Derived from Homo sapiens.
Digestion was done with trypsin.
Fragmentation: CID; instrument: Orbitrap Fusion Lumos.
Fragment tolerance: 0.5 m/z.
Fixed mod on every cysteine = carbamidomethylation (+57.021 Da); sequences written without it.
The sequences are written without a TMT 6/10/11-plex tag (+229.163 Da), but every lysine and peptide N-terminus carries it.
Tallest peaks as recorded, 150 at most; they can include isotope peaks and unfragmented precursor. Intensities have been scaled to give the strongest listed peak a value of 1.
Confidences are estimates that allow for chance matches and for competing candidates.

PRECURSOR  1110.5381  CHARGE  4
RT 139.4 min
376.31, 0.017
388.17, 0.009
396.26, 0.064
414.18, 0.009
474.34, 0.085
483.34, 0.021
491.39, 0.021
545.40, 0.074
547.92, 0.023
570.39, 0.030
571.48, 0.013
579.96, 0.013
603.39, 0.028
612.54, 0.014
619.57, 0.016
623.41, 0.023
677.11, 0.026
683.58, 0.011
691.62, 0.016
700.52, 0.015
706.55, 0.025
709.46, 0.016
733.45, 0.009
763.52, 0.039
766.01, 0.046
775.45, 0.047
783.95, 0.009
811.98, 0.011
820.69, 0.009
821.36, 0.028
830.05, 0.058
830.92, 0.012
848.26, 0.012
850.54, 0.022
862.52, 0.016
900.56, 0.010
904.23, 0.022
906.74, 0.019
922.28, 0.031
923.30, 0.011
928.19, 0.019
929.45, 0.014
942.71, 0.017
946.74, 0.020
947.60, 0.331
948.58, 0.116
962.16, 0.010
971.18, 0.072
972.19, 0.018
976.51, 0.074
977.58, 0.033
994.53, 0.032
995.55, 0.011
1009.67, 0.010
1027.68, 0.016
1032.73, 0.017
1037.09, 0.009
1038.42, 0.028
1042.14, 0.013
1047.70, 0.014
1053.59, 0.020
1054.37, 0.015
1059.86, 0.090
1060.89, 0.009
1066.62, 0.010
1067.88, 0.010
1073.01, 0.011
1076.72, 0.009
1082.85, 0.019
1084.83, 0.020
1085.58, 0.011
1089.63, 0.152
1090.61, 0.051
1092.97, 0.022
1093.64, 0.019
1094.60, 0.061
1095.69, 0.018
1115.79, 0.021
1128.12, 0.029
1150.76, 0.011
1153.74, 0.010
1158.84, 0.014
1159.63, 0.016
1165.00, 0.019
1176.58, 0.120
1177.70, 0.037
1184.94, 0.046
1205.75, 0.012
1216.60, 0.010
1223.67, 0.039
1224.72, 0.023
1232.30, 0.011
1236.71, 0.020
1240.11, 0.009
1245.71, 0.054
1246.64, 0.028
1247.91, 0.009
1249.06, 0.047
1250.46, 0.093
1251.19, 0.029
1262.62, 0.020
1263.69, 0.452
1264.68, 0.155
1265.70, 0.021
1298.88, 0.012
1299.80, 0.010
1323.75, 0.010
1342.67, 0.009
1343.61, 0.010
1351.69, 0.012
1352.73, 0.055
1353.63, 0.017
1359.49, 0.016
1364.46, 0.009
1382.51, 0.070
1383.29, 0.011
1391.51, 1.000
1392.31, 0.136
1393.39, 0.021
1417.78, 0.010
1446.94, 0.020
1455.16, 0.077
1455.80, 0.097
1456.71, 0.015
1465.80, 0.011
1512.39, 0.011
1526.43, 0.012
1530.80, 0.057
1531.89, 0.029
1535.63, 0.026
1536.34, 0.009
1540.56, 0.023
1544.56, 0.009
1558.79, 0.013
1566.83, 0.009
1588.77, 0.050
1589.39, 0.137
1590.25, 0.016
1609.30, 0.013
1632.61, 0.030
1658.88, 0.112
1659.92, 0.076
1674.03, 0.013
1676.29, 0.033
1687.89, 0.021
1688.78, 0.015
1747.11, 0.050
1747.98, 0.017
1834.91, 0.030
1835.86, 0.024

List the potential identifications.
NQMGDSNISSPGLQPSTQLSNLGSTETLEEM(ox)PSGSQDK, near certain, 99%

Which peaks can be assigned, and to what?
y2 +DK: 491.39
y4 +SQ: 706.55
y5 +G: 763.52
y6 +S: 850.54
y7 +P: 947.60
y8 +M(ox): 1094.60
y8^2+: 547.92
y9 +E: 1223.67
y10 +E: 1352.73
y16^2+: 971.18
y24^2+: 1391.51
y27^2+ +GLQ: 1540.56
y28^2+ +P: 1588.77
y29^2+ +S: 1632.61
b3 +NQM: 603.39
b5 +GD: 775.45
b7 +SN: 976.51
b8 +I: 1089.63
b9 +S: 1176.58
b10 +S: 1263.69
b13 +PGL: 1530.80
b14 +Q: 1658.88
b22^2+: 1250.46
b31^2+: 1747.11
b10-H2O: 1245.71
y2-NH3 or y7^2+: 474.34
y7 isotope: 948.58
b7 isotope: 977.58
b8 isotope: 1090.61
y8 isotope: 1095.69
b9 isotope: 1177.70
y9 isotope: 1224.72
b10 isotope: 1264.68
y10 isotope: 1353.63
b13 isotope: 1531.89
b14 isotope: 1659.92